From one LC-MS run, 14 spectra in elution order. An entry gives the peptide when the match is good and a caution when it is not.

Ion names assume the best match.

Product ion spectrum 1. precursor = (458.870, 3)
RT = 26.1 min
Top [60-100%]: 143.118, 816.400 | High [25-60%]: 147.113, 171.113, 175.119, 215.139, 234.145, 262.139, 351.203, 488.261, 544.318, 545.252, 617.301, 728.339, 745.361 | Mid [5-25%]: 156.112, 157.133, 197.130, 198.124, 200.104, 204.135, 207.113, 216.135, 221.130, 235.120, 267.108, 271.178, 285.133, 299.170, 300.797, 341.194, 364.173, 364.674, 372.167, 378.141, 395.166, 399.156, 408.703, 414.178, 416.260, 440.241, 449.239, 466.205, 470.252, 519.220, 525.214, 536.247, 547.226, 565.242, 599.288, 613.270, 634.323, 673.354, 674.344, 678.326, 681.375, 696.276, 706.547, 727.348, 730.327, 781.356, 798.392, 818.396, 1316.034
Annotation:
m/z 147.113: y1
m/z 536.247: y4
m/z 696.276: y5
m/z 235.120: b2
m/z 565.242: b5
m/z 678.326: b6
m/z 519.220: y4-NH3
m/z 547.226: b5-H2O
Best match: HPESNLC(cam)C(cam)QTK via the M+1 peak
Posterior probability: 60%
Other candidates: none close

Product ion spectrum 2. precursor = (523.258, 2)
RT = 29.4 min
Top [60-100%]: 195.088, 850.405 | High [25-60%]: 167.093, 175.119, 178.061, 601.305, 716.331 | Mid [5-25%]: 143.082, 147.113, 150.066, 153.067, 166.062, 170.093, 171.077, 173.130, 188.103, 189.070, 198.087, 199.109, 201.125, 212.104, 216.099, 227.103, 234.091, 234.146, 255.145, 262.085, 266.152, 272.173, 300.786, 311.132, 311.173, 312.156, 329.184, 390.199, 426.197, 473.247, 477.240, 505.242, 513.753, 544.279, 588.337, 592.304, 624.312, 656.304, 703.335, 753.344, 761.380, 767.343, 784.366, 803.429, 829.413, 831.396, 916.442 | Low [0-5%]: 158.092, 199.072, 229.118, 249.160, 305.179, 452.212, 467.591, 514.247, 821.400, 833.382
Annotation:
m/z 175.119: y1
m/z 272.173: y2
m/z 473.247: y4
m/z 544.279: y5
m/z 601.305: y6
m/z 716.331: y7
m/z 829.413: y8
m/z 916.442: y9
m/z 216.099: b2
m/z 329.184: b3
m/z 158.092: y1-NH3
m/z 255.145: y2-NH3
m/z 198.087: b2-H2O
m/z 199.072: b2-NH3
m/z 311.173: b3-H2O
m/z 312.156: b3-NH3
m/z 426.197: b4-H2O
m/z 188.103: a2
m/z 513.753: parent-H2O++
m/z 514.247: parent-NH3++
Best match: QSLDGASNPR via the M+1 peak
Posterior probability: 99%
Other candidates: none close
Formula: C41H69N15O17
Theoretical neutral mass: 1043.4996 Da
Protein match: A-kinase anchor protein 1, mitochondrial (Akap1, O88884)

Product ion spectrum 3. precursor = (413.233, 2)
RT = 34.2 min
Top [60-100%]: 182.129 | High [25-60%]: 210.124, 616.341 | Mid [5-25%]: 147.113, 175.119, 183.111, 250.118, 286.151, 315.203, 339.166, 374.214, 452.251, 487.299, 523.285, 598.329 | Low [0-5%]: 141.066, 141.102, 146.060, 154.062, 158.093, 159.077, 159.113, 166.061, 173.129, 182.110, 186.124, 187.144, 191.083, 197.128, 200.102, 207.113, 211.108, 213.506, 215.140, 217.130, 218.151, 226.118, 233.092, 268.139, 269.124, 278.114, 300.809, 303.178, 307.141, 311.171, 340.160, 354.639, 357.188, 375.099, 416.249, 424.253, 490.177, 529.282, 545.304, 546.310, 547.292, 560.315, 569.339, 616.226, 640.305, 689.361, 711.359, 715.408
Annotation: nothing assigned
Best match: none found

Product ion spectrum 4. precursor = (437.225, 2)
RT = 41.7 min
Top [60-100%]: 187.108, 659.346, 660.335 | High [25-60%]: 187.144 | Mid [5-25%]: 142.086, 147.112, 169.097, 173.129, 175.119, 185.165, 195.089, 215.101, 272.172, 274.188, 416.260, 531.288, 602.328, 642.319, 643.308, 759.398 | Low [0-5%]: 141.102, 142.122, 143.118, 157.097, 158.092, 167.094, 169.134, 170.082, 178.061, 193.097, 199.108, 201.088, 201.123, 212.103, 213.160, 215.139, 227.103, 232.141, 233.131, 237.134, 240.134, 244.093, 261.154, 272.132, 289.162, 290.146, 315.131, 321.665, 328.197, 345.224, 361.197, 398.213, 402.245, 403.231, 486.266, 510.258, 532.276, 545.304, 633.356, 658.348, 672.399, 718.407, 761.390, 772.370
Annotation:
m/z 175.119: y1
m/z 232.141: y2
m/z 345.224: y3
m/z 416.260: y4
m/z 545.304: y5
m/z 602.328: y6
m/z 659.346: y7
m/z 215.101: b2
m/z 158.092: y1-NH3
m/z 328.197: y3-NH3
m/z 321.665: y7-NH3++
m/z 187.108: a2
m/z 157.097: int(VG)
m/z 201.088: int(EA)
m/z 244.093: int(GGE)
m/z 315.131: int(GGEA)
Best match: DVGGEALGR
Posterior probability: 99%
Other candidates: none close
Formula: C35H60N12O14
Theoretical neutral mass: 872.4352 Da

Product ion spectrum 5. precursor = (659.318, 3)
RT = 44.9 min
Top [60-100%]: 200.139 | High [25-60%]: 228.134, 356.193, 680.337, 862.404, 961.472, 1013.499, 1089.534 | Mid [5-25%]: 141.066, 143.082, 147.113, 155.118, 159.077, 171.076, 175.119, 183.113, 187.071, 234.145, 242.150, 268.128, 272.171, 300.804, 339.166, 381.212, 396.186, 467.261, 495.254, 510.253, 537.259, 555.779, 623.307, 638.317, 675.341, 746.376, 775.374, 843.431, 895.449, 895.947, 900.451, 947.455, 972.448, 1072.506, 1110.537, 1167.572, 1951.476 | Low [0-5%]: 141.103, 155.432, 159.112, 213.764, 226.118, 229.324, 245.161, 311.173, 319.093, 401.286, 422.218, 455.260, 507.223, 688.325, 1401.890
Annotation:
m/z 175.119: y1
m/z 675.341: y6
m/z 746.376: y7
m/z 843.431: y8
m/z 422.218: y8++
m/z 900.451: y9
m/z 1013.499: y10
m/z 555.779: y11++
m/z 1167.572: y12
m/z 895.449: y19++
m/z 187.071: b2
m/z 507.223: b6-H2O
m/z 159.077: a2
m/z 226.118: int(GPA)
m/z 228.134: int(AGV)
m/z 268.128: int(P(ox)GP)
m/z 339.166: int(P(ox)GPA)
m/z 356.193: int(AGVQ)
m/z 396.186: int(QGPP(ox))
m/z 495.254: int(P(ox)GPAGV)
m/z 895.947: y19++ isotope
Best match: GEP(ox)GPAGVQGPP(ox)GPAGEEGKR
Posterior probability: 35%
Other candidates: none close

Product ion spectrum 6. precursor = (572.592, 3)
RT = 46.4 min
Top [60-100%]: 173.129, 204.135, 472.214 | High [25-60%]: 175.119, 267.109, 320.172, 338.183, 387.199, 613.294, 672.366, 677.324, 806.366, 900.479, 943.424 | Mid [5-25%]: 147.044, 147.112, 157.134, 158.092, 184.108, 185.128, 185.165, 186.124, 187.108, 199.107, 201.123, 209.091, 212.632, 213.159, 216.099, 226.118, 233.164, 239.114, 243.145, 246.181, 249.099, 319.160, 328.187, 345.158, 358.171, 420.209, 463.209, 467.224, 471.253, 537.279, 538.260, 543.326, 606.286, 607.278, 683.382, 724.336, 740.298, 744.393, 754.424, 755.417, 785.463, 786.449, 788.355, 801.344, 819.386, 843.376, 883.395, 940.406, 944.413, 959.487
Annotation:
m/z 175.119: y1
m/z 387.199: y3
m/z 613.294: y5
m/z 843.376: y7
m/z 801.344: b7
m/z 158.092: y1-NH3
m/z 226.118: b2-H2O
Best match: DKAEEPMATEPEPDR via the M+1 peak
Posterior probability: 70%
Other candidates: none close

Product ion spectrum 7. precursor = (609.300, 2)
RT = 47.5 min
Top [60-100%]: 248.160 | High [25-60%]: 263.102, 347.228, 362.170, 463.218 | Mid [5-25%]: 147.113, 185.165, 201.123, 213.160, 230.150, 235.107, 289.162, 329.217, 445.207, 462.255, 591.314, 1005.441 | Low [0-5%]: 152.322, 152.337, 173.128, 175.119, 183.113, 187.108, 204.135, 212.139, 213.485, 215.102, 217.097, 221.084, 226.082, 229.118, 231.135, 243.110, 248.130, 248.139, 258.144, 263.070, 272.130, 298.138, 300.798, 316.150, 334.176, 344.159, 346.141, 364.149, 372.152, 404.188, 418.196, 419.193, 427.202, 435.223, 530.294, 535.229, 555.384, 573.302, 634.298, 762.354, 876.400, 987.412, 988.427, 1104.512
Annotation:
m/z 175.119: y1
m/z 289.162: y2
m/z 404.188: y3
m/z 535.229: y4
m/z 634.298: y5
m/z 762.354: y6
m/z 876.400: y7
m/z 1005.441: y8
m/z 1104.512: y9
m/z 213.160: b2
m/z 185.165: a2
Best match: IVENQVMDNR
Posterior probability: 90%
Other candidates: none close
Formula: C49H84N16O18S
Theoretical neutral mass: 1216.5870 Da

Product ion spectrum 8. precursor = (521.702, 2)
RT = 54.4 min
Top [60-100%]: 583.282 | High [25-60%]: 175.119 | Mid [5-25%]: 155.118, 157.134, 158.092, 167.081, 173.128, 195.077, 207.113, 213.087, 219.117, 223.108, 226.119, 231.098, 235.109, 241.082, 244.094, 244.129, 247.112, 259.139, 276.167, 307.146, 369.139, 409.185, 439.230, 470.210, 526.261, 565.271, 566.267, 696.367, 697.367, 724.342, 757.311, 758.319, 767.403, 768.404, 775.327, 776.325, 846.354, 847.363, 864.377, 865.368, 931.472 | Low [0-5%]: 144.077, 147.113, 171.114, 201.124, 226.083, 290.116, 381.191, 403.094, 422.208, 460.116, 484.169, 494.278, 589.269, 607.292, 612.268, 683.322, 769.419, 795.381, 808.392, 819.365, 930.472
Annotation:
m/z 147.113: y1
m/z 307.146: y2
m/z 470.210: y3
m/z 403.094: b4
m/z 460.116: b5
m/z 290.116: y2-NH3
m/z 566.267: y4-NH3
Best match: C(pyrocam)SDGGIYC(cam)K
Posterior probability: 65%
Other candidates: none close

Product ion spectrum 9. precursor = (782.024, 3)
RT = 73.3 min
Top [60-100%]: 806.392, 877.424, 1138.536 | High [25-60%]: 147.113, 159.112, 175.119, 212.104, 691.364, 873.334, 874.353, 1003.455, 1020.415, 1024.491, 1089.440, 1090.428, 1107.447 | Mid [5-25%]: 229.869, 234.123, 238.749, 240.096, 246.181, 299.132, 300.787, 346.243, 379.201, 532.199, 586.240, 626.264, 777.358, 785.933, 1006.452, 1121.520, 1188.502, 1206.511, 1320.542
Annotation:
m/z 147.113: y1
m/z 346.243: y3
m/z 691.364: y6
m/z 806.392: y7
m/z 877.424: y8
m/z 1024.491: y9
m/z 1138.536: y10
m/z 586.240: b4
m/z 873.334: b7
m/z 1020.415: b8
m/z 1107.447: b9
m/z 1206.511: b10
m/z 1320.542: b11
m/z 1121.520: y10-NH3
m/z 1089.440: b9-H2O
m/z 1090.428: b9-NH3
m/z 1188.502: b10-H2O
Best match: NNYH(cam)SEAFSVNFADSEEAKK
Posterior probability: 55%
Other candidates: (cam)-NNYHSEAFSVNFADSEEAKK (confidence 15%)

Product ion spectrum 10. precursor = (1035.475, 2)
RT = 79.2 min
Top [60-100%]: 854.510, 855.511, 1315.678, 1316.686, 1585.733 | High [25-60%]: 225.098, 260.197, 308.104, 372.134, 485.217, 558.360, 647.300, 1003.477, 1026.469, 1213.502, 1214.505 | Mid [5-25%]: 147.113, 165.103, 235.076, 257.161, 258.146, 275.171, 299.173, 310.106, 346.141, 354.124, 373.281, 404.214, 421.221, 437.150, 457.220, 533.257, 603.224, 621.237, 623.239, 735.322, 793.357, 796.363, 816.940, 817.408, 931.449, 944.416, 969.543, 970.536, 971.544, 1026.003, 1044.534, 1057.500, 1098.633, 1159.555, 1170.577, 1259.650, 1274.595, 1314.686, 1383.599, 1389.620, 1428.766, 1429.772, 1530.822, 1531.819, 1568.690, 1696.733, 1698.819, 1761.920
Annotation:
m/z 147.113: y1
m/z 275.171: y2
m/z 404.214: y3
m/z 533.257: y4
m/z 647.300: y5
m/z 817.408: y7
m/z 931.449: y8
m/z 1044.534: y9
m/z 1159.555: y10
m/z 1274.595: y11
m/z 1389.620: y12
m/z 1585.733: y14
m/z 1698.819: y15
m/z 225.098: b2
m/z 372.134: b3
m/z 485.217: b4
m/z 796.363: b7
m/z 257.161: y2-H2O
m/z 258.146: y2-NH3
m/z 354.124: b3-H2O
m/z 421.221: b4-CH4SO
m/z 457.220: a4
m/z 1003.477: parent-CH4SO++
m/z 1026.469: parent-H2O++
Best match: HSM(ox)LPVDDDINGLNEEQK
Posterior probability: 99%
Other candidates: none close
Formula: C85H136N24O34S
Theoretical neutral mass: 2068.9371 Da
Protein match: Isovaleryl-CoA dehydrogenase, mitochondrial (Ivd, P12007)

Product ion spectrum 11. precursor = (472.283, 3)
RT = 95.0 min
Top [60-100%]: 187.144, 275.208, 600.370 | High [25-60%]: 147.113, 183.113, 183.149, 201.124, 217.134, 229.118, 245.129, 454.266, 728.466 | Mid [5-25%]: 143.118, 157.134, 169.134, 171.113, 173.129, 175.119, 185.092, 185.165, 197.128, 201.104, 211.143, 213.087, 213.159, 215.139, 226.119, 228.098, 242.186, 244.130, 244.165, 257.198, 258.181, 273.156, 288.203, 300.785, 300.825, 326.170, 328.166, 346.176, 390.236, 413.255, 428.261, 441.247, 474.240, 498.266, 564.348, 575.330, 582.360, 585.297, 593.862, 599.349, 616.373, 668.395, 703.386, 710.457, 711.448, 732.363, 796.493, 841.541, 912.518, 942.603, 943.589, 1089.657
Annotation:
m/z 147.113: y1
m/z 275.208: y2
m/z 390.236: y3
m/z 600.370: y5
m/z 728.466: y6
m/z 942.603: y8
m/z 1089.657: y9
m/z 593.862: y10++
m/z 229.118: b2
m/z 326.170: b3
m/z 912.518: b8
m/z 257.198: y2-H2O
m/z 258.181: y2-NH3
m/z 582.360: y5-H2O
m/z 710.457: y6-H2O
m/z 201.124: a2
m/z 183.149: int(PL-CO)
m/z 185.092: int(DP-CO)
m/z 187.144: int(TI-CO)
m/z 197.128: int(TI-H2O)
m/z 211.143: int(PL)
m/z 213.087: int(DP)
m/z 215.139: int(TI)
m/z 217.134: int(PF-CO)
m/z 242.186: int(IK)
m/z 244.130: int(DK)
m/z 245.129: int(PF)
m/z 328.166: int(PFT-H2O)
m/z 346.176: int(PFT)
m/z 454.266: int(KPLD)
Best match: LDPFTIKPLDKK
Posterior probability: 99%
Other candidates: none close
Formula: C67H111N15O18
Theoretical neutral mass: 1413.8232 Da
Protein match: Transketolase (Tkt, P50137)

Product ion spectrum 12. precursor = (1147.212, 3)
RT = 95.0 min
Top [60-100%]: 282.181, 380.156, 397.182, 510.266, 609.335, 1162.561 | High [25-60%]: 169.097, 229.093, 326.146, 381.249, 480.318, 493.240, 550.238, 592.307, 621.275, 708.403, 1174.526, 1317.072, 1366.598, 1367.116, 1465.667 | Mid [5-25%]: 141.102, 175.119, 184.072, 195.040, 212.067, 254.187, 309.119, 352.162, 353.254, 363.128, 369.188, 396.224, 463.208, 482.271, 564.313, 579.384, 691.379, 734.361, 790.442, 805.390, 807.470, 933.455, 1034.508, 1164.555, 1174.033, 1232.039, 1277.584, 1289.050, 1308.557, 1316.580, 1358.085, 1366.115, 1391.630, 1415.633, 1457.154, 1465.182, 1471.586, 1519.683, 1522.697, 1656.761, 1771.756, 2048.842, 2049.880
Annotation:
m/z 175.119: y1
m/z 463.208: y3
m/z 550.238: y4
m/z 621.275: y5
m/z 734.361: y6
m/z 805.390: y7
m/z 933.455: y8
m/z 1034.508: y9
m/z 1162.561: y11
m/z 1277.584: y12
m/z 1391.630: y13
m/z 1519.683: y14
m/z 1656.761: y15
m/z 1174.033: y21++
m/z 1316.580: y24++
m/z 1366.115: y25++
m/z 1465.182: y27++
m/z 229.093: b2
m/z 326.146: b3
m/z 397.182: b4
m/z 510.266: b5
m/z 609.335: b6
m/z 708.403: b7
m/z 807.470: b8
m/z 212.067: b2-NH3
m/z 309.119: b3-NH3
m/z 380.156: b4-NH3
m/z 493.240: b5-NH3
m/z 592.307: b6-NH3
m/z 691.379: b7-NH3
m/z 790.442: b8-NH3
m/z 369.188: a4
m/z 482.271: a5
m/z 141.102: int(PA-CO)
m/z 169.097: int(PA)
m/z 282.181: int(PAI)
m/z 381.249: int(PAIV)
m/z 396.224: int(NPAI)
m/z 480.318: int(PAIVV)
m/z 579.384: int(PAIVVV)
m/z 1174.526: y21++ isotope
m/z 1317.072: y24++ isotope
Best match: NNPAIVVVGNNGQINYDHQNDGATQALASC(cam)QR via the M+1 peak
Posterior probability: 40%
Other candidates: NNPAIVVVGNN(deam)GQINYDHQNDGATQALASC(cam)QR (confidence 30%); NNPAIVVVGNNGQIN(deam)YDHQNDGATQALASC(cam)QR (confidence 10%)

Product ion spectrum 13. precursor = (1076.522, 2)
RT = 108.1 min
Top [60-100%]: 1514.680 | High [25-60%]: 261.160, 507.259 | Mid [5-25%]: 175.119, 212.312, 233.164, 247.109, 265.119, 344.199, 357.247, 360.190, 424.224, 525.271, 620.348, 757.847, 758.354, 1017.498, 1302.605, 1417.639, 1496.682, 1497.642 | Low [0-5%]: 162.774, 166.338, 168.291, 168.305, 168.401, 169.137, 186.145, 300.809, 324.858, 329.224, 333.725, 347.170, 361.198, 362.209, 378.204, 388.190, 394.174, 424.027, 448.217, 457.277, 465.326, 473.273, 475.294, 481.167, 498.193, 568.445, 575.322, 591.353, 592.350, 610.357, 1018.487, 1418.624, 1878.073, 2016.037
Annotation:
m/z 175.119: y1
m/z 347.170: y3
m/z 448.217: y4
m/z 1017.498: y10
m/z 1302.605: y13
m/z 1417.639: y14
m/z 1514.680: y15
m/z 757.847: y15++
m/z 261.160: b2
m/z 424.224: b3
m/z 525.271: b4
m/z 1496.682: y15-H2O
m/z 507.259: b4-H2O
m/z 620.348: b5-H2O
m/z 233.164: a2
m/z 247.109: int(YT-H2O)
m/z 265.119: int(YT)
m/z 360.190: int(LYT-H2O)
m/z 378.204: int(LYT)
m/z 498.193: int(PN(deam)GNN)
m/z 758.354: y15++ isotope
Best match: FLYTIPN(deam)GNNPTGNSLTGDR
Posterior probability: 40%
Other candidates: none close

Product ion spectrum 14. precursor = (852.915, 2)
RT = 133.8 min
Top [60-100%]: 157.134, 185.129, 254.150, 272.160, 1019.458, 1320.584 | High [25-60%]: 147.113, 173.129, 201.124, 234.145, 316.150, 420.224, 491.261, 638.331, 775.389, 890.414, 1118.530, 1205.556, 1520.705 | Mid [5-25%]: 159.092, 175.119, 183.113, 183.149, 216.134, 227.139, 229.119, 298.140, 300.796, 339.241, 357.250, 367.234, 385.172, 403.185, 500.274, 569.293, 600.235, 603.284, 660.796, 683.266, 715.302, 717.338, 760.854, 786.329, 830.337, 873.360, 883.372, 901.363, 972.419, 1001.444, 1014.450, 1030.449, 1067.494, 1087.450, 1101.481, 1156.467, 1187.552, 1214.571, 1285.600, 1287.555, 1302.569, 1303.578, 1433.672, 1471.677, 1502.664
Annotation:
m/z 147.113: y1
m/z 234.145: y2
m/z 420.224: y3
m/z 491.261: y4
m/z 638.331: y5
m/z 775.389: y6
m/z 890.414: y7
m/z 1019.458: y8
m/z 1118.530: y9
m/z 1205.556: y10
m/z 603.284: y10++
m/z 1320.584: y11
m/z 660.796: y11++
m/z 1433.672: y12
m/z 717.338: y12++
m/z 1520.705: y13
m/z 760.854: y13++
m/z 185.129: b2
m/z 272.160: b3
m/z 500.274: b5
m/z 1067.494: b10
m/z 1214.571: b11
m/z 1285.600: b12
m/z 1471.677: b13
m/z 216.134: y2-H2O
m/z 1001.444: y8-H2O
m/z 1187.552: y10-H2O
m/z 1302.569: y11-H2O
m/z 254.150: b3-H2O
m/z 367.234: b4-H2O
m/z 569.293: b6-H2O
m/z 157.134: a2
m/z 173.129: int(LS-CO)
m/z 183.113: int(LS-H2O)
m/z 201.124: int(LS)
m/z 229.119: int(ID)
m/z 298.140: int(SID-H2O)
m/z 316.150: int(SID)
m/z 403.185: int(SIDS)
m/z 159.092: Imm-W
m/z 1303.578: y11-H2O isotope
Best match: ALSIDSVEDHFAWSK
Posterior probability: 99%
Other candidates: none close
Formula: C77H113N19O25
Theoretical neutral mass: 1703.8155 Da
Protein match: Peroxiredoxin-6 (Prdx6, O35244)

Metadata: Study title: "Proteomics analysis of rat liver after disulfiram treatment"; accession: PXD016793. Species sampled: Rattus norvegicus. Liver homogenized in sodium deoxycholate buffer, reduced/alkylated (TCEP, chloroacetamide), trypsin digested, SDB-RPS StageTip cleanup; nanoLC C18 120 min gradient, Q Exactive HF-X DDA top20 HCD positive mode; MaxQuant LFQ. Sample conditions: strain: Sprague-Dawley; material: liver; treatment: disulfiram; dose: 100 mg/kg body weight; medium: standard diet; time: 12 weeks. Proteins were subjected to digestion with trypsin. Fragmentation = HCD.